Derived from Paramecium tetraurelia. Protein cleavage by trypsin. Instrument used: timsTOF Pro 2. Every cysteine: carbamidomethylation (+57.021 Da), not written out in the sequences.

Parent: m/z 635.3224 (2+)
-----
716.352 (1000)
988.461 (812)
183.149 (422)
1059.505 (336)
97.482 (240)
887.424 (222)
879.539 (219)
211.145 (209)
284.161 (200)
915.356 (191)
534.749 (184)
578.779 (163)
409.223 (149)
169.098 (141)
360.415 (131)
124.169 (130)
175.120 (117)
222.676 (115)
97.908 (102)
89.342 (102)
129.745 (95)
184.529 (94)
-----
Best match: LPATGNPCGVQR [99%]
Molecular formula: C52H88N18O17S
Precursor mass error: +0.5 ppm
Matched intensity: 64%
Bonds covered: 6 of 11
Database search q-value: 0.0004
From protein: cathepsin L (GSPATT00018304001, A0DM19)
Location: 295-306
Species: Paramecium tetraurelia
Interpreted peaks: 716.352 [y_6], 988.461 [y_9], 183.149 [a_2], 1059.505 [y_10], 887.424 [y_8], 211.145 [b_2], 578.779 [y_11^2], 169.098 [int(PA)], 175.120 [y_1]